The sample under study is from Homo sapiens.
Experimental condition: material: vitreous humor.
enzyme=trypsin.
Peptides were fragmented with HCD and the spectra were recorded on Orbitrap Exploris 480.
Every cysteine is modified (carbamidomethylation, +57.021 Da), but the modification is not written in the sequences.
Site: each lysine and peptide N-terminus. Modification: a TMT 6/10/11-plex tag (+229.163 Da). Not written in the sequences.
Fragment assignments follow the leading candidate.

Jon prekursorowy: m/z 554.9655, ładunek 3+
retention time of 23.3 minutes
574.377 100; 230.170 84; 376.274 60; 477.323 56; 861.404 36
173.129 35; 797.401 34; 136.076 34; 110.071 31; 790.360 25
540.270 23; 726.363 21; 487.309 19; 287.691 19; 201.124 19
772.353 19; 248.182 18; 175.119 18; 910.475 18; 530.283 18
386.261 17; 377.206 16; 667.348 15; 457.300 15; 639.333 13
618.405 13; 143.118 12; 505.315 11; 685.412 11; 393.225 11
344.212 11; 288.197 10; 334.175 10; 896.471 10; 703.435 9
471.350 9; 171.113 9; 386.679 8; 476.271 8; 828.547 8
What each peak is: 574.377 y3; 230.170 whole tag; 376.274 y1; 477.323 y2; 861.404 b5; 797.401 b5-CH4SO; 136.076 Imm-Y; 790.360 b4; 540.270 b2; 726.363 b4-CH4SO; 287.691 y3^2+; 772.353 b4-H2O; 377.206 b1; 639.333 b3-CH4SO; 143.118 internal-AV-CO; 685.412 y4-H2O; 896.471 b6-CH4SO; 171.113 internal-AV; 476.271 b2-CH4SO
First choice: M(ox)YYSAVEPTK [99%]
Mods: oxidation on M1
Mass error: +0.4 ppm
Explained intensity: 64%
Bonds covered: 7 of 9
Protein match: Ceruloplasmin (CP, P00450)
Position in protein: 538-547
Organism: Homo sapiens
Precursor neutral mass: 1661.875 Da
Order not fixed by the main ion series: Y3-S4, V6-E7